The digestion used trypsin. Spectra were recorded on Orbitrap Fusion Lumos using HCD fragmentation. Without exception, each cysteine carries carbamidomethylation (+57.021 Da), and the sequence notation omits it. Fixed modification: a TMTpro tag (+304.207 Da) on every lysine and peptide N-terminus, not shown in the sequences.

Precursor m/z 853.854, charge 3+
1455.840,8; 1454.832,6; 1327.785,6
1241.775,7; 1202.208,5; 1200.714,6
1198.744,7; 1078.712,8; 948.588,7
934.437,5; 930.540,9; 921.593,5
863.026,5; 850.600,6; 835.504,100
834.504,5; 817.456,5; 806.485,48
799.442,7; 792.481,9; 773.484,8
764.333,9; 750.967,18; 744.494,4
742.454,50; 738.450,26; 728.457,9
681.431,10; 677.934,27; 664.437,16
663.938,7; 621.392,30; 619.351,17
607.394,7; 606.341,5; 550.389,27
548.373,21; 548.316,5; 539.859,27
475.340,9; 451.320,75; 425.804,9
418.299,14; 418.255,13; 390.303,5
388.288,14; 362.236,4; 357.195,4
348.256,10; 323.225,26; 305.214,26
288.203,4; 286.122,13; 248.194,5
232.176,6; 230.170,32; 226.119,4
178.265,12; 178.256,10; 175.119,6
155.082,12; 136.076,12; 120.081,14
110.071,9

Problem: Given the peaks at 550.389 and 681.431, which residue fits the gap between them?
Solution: The gap equals 131.042 and corresponds to methionine (M), which has a residue mass of 131.040.

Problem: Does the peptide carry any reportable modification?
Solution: Negative.

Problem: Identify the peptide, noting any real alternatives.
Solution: LKVEYLEQLPGMVK, probability 99%

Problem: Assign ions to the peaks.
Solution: 136.076 imm Y; 155.082 int. PG; 286.122 int. PGM; 305.214 tag ion; 390.303 a1; 418.255 y5^2; 418.299 b1; 425.804 b2^2; 451.320 y1; 475.340 b3^2; 539.859 b4^2; 550.389 y2; 621.392 b5^2; 677.934 b6^2; 681.431 y3; 738.450 y4; 742.454 b7^2; 806.485 b8^2; 835.504 y5; 850.600 b2; 863.026 b9^2; 948.588 y6; 1078.712 b4; 1241.775 b5

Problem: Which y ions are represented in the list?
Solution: y1, y2, y3, y4, y5 and y6.